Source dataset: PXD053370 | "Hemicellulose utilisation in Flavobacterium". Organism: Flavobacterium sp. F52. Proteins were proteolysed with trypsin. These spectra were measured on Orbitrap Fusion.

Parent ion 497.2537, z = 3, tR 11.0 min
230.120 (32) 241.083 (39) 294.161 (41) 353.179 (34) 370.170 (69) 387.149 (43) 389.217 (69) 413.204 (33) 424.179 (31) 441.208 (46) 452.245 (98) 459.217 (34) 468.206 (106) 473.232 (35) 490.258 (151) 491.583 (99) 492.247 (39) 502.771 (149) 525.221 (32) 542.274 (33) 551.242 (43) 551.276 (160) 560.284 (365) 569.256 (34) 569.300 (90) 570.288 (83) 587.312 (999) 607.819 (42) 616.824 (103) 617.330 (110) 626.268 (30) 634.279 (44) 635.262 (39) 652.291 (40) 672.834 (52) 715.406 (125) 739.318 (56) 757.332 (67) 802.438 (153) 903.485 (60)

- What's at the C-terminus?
  Residue: lysine (K).

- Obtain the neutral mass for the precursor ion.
  1488.739 Da [(m/z − 1.00728) × 3].

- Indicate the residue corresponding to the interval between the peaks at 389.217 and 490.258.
  It works out to 101.041, which fits threonine (T) (residue mass 101.048).

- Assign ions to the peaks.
  389.217 is y4, 490.258 is y5 +T, 587.312 is y6 +P, 294.161 is y6^2, 715.406 is y7 +K, 802.438 is y8 +S, 903.485 is y9 +T, 452.245 is y9^2, 502.771 is y10^2 +T, 560.284 is y11^2 +D, 616.824 is y12^2 +I, 551.276 is b10^2, 473.232 is y5-17, 569.300 is y6-18, 570.288 is y6-17, 607.819 is y12-18^2, 672.834 is y13-17^2, 241.083 is b2-17, 353.179 is b3-18, 468.206 is b4-18, 569.256 is b5-18, 757.332 is b7-18, 542.274 is b10-18^2, 491.583 is prec-17^3, 370.170 is int. PTGN, 441.208 is int. PTGNA, 617.330 is y12^2 M+1

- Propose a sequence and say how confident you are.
  QEIDTTSKPTGNAK 0.99

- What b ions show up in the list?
  b10.

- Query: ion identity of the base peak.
  The ion observed at m/z 587.312 is y6. It represents the last 6 residues (PTGNAK), charge 1+.